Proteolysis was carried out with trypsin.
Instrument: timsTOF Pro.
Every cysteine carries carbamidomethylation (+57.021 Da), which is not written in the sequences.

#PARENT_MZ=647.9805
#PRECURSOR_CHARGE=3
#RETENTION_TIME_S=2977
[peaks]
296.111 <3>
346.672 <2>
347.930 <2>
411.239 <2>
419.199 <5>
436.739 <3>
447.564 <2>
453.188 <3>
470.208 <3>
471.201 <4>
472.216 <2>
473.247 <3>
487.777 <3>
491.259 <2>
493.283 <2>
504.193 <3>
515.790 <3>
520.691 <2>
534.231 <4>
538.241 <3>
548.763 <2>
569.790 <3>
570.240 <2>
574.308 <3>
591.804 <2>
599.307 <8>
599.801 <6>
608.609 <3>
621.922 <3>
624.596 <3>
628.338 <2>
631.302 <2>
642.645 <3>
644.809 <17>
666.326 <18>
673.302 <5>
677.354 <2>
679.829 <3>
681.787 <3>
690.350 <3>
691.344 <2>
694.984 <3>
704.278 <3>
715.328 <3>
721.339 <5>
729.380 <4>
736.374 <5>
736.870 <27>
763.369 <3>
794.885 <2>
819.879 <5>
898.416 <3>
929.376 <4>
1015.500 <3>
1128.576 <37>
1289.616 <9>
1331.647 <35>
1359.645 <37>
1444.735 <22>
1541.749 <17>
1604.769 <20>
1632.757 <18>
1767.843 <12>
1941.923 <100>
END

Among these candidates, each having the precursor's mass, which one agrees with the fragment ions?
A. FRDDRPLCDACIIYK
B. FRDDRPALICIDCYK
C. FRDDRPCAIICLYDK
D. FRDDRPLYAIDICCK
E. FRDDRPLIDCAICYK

Final answer: E, FRDDRPLIDCAICYK.

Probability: 0.99
Explained peaks: b3 (419.199), y3 (470.208), b4 (534.231), b10(2+) (644.809), b5-NH3 (673.302), b12(2+) (736.870), y13(2+) (819.879), b14(2+) (898.416), y7 (929.376), b9 (1128.576), a11 (1331.647), b11 (1359.645), a13 (1604.769), b13 (1632.757), precursor (1941.923)